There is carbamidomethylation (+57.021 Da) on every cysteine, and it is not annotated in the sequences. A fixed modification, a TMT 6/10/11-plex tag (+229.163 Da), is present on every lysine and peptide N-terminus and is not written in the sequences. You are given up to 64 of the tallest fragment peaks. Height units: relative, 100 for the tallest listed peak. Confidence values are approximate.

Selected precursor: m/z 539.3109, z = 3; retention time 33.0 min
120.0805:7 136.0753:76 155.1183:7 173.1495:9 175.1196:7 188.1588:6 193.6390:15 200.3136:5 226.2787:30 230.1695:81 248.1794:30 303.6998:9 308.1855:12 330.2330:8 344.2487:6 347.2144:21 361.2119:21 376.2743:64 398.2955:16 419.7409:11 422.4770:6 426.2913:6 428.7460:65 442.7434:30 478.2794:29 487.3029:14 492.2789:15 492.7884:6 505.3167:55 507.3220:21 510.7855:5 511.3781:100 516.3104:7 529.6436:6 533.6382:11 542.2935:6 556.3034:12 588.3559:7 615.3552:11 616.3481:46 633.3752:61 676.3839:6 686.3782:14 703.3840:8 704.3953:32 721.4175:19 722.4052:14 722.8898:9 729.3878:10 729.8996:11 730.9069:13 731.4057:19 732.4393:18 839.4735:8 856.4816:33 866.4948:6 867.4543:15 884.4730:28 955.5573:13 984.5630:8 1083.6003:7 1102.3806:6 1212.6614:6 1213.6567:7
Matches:
1. RFTSYVQEK: 99%
Modified residues: only the fixed ones; Calculated mass: 1614.9135 Da; Error: -1.6 ppm; Protein match: Ceramide transfer protein (CERT1, Q9Y5P4); Position in protein: 608-616; Organism: Homo sapiens; Observed mass: 1614.911 Da; Residues the ladder does not order: T3-S4
Fragment assignments: 376.2743 [y1] | 505.3167 [y2] | 633.3752 [y3] | 732.4393 [y4] | 542.2935 [y7++] | 193.6390 [b1++] | 721.4175 [b4] | 361.2119 [b4++] | 884.4730 [b5] | 442.7434 [b5++] | 492.2789 [b6++] | 556.3034 [b7++] | 487.3029 [y2-H2O] | 615.3552 [y3-H2O] | 616.3481 [y3-NH3] | 308.1855 [y3-H2O++] | 516.3104 [b2-NH3] | 704.3953 [b4-NH3] | 867.4543 [b5-NH3] | 856.4816 [a5] | 533.6382 [prec-NH3+++] | 120.0805 [immonium F] | 136.0753 [immonium Y] | 230.1695 [cleaved tag]

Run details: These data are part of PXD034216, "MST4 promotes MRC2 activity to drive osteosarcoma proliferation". This sample is of Homo sapiens origin. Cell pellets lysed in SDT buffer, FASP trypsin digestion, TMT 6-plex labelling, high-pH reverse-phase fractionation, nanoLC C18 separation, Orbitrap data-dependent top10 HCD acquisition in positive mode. Sample details: strain: SaOS-2; material: osteosarcoma cells; tmt mix: MST4 overexpression and empty vector control, three replicates each. Digestion of the proteins employed trypsin. MS2 spectra: HCD, acquired on Orbitrap Fusion.